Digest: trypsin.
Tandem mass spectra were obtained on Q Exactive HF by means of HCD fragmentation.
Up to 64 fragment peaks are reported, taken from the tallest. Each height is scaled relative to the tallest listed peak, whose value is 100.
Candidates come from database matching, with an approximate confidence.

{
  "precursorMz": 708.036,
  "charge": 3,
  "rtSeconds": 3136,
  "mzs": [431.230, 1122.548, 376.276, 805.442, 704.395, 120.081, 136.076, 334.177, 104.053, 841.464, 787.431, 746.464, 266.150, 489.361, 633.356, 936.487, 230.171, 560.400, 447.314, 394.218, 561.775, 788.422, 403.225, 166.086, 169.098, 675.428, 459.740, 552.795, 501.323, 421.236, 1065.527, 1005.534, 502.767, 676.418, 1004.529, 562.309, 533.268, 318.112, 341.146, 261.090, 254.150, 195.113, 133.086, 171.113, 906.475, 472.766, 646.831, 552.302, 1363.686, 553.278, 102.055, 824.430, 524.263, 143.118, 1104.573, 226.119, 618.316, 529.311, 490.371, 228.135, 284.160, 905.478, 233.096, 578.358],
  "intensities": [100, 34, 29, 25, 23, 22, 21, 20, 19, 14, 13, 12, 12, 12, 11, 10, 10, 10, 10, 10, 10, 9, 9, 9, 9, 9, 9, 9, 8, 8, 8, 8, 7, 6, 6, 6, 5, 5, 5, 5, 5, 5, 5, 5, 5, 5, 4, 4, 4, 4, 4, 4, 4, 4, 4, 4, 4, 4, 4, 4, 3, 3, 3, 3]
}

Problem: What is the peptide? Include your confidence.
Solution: [+229.1629]-FGQAATMEGIGAIGGTPPAF (very high, 99%)

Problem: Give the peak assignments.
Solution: y_1 = 166.086, y_3 = 334.177, y_4 = 431.230, b_4 = 633.356, b_5 = 704.395, b_6 = 805.442, b_7 = 936.487, b_8 = 1065.527, b_9 = 1122.548, b_12 = 1363.686, b_6-H2O = 787.431, b_6-NH3 = 788.422, int GI-CO = 143.118, int PA = 169.098, int GI = 171.113, int PP = 195.113, int GIG = 228.135, int TM = 233.096, int ME = 261.090, int PPA = 266.150, int MEG = 318.112, immonium E = 102.055, immonium M = 104.053, immonium F = 120.081, whole tag = 230.171